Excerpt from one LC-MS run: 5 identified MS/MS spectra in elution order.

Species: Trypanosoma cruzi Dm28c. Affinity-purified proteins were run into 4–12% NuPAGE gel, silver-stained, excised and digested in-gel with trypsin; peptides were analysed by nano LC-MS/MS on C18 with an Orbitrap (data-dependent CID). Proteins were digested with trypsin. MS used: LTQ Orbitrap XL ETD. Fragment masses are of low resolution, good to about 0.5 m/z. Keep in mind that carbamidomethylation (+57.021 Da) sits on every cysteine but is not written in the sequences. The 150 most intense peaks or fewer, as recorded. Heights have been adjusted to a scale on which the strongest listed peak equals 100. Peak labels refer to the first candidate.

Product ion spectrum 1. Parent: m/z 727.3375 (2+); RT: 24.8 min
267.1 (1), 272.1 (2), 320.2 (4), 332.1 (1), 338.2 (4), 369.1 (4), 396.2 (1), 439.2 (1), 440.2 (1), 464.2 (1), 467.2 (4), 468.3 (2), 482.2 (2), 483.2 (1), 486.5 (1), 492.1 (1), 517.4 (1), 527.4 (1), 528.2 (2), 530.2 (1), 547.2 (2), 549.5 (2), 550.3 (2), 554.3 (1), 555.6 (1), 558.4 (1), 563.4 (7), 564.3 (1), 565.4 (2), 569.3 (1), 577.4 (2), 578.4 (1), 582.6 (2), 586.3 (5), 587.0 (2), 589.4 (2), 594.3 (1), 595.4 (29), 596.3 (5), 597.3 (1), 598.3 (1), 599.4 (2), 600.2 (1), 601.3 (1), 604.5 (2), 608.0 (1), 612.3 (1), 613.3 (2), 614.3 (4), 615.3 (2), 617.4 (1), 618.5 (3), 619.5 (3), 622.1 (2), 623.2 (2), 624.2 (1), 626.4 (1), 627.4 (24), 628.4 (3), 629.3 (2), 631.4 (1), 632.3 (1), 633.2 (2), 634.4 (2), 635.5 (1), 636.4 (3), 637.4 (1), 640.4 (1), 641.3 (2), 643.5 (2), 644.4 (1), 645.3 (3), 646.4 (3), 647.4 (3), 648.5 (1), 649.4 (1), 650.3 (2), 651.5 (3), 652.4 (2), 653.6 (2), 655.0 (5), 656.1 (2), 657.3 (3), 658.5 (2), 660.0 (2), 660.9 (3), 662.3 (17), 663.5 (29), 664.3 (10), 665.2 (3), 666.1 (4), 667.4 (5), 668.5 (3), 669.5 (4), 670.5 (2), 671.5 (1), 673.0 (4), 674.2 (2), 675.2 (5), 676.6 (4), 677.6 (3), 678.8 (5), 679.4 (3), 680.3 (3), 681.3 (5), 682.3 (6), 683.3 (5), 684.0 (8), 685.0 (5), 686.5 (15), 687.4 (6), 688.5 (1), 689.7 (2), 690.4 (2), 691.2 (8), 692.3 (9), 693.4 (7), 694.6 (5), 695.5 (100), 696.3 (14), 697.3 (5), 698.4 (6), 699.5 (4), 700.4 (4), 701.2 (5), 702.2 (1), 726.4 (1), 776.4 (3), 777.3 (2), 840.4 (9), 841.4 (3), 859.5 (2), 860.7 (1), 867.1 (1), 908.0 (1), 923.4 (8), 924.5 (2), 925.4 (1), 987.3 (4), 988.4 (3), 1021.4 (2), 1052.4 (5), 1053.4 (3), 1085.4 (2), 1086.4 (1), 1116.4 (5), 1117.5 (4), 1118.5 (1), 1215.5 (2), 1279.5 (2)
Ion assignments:
y3 +GHR 369.1
y4 +L 482.2
y7 +NPM[+15.9949] 840.4
y9 +EM[+15.9949] 1116.4
y10^2+ +H 627.4
b3 +SLH 338.2
b4 +E 467.2
b5 +M[+15.9949] 614.3
b9 1085.4
b3-18 320.2
a5 586.3
b5 M+1 615.3
y7 M+1 841.4
b9 M+1 1086.4
y9 M+1 1117.5
Candidate peptides:
1) SLHEM[+15.9949]NPM[+15.9949]LGHR (90%)

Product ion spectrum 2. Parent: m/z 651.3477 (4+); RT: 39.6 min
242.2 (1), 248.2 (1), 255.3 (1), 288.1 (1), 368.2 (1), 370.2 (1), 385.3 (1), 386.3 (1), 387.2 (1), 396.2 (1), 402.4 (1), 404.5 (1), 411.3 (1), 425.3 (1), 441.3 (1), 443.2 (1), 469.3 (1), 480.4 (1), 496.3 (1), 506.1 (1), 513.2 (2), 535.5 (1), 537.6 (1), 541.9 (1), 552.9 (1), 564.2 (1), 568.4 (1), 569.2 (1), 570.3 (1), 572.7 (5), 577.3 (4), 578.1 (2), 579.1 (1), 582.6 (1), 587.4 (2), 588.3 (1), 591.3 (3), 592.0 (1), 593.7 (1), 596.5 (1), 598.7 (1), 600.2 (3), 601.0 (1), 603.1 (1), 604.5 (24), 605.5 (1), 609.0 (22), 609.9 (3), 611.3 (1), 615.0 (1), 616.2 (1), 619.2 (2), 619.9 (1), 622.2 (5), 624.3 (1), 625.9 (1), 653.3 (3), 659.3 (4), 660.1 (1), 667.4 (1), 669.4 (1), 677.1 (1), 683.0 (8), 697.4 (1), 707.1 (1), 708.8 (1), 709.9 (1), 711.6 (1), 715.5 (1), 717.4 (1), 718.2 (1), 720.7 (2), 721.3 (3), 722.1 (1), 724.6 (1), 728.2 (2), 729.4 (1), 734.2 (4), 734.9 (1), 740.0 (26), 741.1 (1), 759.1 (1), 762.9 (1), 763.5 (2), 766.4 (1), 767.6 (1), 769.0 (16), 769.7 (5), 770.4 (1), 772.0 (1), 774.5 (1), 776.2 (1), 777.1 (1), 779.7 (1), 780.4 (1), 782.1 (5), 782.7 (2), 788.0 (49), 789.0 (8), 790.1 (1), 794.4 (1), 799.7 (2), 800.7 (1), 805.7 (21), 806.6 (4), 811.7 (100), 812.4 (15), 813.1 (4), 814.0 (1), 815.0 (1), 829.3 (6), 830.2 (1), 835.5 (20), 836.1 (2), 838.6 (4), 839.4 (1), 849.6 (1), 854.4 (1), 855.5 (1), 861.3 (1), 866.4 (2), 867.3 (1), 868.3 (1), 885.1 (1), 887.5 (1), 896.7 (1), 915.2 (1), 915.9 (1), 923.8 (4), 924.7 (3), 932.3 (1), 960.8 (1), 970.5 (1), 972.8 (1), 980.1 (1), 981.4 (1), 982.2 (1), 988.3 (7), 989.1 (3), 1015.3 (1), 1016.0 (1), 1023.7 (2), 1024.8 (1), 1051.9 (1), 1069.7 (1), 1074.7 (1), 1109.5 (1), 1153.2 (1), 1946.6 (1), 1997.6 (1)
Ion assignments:
y4 513.2
y16^2+ 923.8
y17^2+ +E 988.3
y17^3+ 659.3
y18^3+ +A 683.0
y20^3+ +GN 740.0
y21^3+ +S 769.0
y22^3+ +G 788.0
y23^3+ +A 811.7
y24^3+ +A 835.5
y23-18^3+ 805.7
a8 600.2
Candidate peptides:
1) VAAGSGNAENGQLQHVTLVDKQPLR (98%)

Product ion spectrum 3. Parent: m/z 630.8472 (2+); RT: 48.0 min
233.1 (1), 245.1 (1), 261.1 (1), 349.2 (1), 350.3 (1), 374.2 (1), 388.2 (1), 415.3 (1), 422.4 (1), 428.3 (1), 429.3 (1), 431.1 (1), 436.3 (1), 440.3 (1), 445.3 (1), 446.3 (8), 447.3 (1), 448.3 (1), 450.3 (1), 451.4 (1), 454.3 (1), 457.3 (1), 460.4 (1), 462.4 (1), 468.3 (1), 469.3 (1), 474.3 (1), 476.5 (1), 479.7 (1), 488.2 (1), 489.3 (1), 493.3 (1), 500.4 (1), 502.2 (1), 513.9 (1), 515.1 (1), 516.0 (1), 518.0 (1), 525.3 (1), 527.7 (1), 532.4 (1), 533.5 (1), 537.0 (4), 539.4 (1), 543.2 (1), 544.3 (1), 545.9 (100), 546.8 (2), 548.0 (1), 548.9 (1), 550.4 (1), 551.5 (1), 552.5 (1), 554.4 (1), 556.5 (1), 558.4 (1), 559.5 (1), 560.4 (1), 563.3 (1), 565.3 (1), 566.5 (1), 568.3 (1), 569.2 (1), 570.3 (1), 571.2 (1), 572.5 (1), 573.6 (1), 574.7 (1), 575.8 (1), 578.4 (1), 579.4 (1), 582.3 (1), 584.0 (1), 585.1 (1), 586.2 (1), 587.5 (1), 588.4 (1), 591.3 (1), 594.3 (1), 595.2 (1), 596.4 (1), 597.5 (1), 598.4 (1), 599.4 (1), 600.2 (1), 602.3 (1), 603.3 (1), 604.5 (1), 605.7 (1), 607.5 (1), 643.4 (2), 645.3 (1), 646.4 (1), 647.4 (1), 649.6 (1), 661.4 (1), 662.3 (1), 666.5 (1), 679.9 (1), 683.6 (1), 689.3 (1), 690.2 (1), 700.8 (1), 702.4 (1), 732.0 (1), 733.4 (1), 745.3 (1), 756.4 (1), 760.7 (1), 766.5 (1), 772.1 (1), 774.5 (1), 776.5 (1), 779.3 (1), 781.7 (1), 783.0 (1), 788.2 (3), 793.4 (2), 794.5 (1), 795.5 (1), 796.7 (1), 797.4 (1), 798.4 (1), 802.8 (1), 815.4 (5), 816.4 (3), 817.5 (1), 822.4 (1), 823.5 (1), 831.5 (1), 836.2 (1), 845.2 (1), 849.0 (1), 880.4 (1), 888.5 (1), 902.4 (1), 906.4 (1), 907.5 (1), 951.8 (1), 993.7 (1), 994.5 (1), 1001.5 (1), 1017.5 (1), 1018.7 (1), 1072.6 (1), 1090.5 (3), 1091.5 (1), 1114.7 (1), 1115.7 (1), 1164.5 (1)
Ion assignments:
y4 446.3
y7 +M[+15.9949]SL 793.4
y10 +PSI 1090.5
y10^2+ 545.9
b8 815.4
y10-18^2+ 537.0
y4 M+1 447.3
y7 M+1 794.5
b8 M+1 816.4
y10 M+1 1091.5
Candidate peptides:
1) GIPSIM[+15.9949]SLPTTK (90%)

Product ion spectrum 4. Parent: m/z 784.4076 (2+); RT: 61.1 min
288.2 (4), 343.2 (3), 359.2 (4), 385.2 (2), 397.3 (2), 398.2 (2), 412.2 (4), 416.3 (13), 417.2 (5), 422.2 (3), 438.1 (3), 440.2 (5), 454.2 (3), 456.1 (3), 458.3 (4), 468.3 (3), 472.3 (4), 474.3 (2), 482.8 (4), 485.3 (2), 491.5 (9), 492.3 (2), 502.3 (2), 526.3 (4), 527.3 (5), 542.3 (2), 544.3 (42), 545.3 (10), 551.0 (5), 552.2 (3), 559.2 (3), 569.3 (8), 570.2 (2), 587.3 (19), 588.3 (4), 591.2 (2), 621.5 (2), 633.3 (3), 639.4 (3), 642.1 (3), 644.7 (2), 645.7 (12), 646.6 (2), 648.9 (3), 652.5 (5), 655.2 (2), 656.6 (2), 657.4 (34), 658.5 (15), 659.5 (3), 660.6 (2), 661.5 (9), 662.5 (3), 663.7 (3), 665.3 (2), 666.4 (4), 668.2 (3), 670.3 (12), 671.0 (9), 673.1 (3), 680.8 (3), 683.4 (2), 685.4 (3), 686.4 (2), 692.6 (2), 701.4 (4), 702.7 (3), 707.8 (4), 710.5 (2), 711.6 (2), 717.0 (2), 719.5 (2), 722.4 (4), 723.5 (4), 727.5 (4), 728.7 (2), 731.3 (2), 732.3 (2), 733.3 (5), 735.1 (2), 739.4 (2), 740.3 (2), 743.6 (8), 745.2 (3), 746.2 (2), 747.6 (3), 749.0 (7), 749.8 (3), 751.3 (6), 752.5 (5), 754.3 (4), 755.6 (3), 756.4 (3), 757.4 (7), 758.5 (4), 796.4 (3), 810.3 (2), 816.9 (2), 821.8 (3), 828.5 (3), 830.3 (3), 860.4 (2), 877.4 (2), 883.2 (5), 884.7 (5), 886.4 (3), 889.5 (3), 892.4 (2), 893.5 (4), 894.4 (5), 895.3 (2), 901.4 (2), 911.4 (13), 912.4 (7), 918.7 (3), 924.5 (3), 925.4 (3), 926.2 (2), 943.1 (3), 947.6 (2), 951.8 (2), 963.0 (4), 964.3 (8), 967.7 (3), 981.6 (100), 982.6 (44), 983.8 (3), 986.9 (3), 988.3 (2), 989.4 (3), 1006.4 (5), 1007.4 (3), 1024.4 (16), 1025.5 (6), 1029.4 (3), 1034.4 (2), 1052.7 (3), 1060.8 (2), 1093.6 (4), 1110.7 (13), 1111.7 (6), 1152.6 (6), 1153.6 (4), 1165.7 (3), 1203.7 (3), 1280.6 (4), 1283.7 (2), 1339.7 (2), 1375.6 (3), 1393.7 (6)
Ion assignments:
y2 +LR 288.2
y3 +Q 416.3
y4 +Q 544.3
y5 +L 657.4
y8 +PNL 981.6
y8^2+ 491.5
y9 +E 1110.7
y12 +GGD 1339.7
y12^2+ 670.3
b4 343.2
b5 +D 458.3
b6 +E 587.3
b9 +PNL 911.4
b10 +L 1024.4
b11 +Q 1152.6
b12 +Q 1280.6
b13 +L 1393.7
y4-18 526.3
y4-17 527.3
y5-18 639.4
y9-17 1093.6
y12-18^2+ 661.5
b5-18 440.2
b6-18 569.3
b9-17 894.4
y3 M+1 417.2
y4 M+1 545.3
b6-18 M+1 570.2
b6 M+1 588.3
y5 M+1 658.5
b9-17 M+1 895.3
b9 M+1 912.4
y8 M+1 982.6
b10 M+1 1025.5
y9 M+1 1111.7
b11 M+1 1153.6
Candidate peptides:
1) DLGGDEPNLLQQLR (99%)

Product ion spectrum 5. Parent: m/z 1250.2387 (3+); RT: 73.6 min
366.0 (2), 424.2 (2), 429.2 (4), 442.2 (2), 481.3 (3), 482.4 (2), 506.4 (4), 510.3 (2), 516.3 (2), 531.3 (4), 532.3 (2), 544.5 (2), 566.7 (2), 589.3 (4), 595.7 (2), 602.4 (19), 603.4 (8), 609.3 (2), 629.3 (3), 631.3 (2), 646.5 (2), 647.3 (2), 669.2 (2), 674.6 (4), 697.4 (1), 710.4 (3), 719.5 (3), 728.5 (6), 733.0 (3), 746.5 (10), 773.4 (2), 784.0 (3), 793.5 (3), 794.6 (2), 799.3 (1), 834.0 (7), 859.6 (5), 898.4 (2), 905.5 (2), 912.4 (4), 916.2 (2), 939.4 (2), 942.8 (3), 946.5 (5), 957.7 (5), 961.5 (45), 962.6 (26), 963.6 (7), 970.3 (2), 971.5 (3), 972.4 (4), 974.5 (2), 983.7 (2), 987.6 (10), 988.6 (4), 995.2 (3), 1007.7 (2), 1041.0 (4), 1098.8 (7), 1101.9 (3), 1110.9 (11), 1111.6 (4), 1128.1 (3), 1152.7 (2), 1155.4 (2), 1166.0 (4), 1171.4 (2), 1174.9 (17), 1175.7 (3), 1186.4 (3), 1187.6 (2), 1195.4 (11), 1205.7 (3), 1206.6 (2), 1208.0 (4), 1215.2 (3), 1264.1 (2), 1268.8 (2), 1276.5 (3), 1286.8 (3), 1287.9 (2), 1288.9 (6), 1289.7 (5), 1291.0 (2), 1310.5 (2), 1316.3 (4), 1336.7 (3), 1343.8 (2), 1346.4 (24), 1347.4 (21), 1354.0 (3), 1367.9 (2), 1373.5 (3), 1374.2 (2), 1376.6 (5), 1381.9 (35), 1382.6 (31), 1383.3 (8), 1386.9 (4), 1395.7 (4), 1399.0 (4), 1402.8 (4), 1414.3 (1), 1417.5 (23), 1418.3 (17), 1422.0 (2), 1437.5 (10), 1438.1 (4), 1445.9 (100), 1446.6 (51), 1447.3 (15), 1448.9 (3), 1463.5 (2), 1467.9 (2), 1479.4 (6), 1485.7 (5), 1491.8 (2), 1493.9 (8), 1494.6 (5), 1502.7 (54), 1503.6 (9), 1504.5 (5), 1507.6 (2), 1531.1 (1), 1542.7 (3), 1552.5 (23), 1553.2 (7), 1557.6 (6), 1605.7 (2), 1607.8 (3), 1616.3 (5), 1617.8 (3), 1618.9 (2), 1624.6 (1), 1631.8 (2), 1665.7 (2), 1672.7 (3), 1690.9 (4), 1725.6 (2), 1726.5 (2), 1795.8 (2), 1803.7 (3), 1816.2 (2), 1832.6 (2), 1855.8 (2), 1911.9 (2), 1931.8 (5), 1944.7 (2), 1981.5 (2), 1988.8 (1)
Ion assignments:
y5 602.4
y8 +PFD 961.5
y11 +EFV 1336.7
y19^2+ 1174.9
y22^2+ +DLD 1346.4
y23^2+ +A 1381.9
y24^2+ +A 1417.5
y25^2+ +G 1445.9
b7 746.5
b10 +LGA 987.6
b13 +ADL 1286.8
b16 +DEC 1690.9
b6-18 629.3
b7-18 728.5
y12 or y25-17^2+ 1437.5
y5 M+1 603.4
y8 M+1 962.6
b10 M+1 988.6
b13 M+1 1287.9
Candidate peptides:
1) DALDTMVLGAADLDECDNYTQTEFVPFDPTTKR (99%)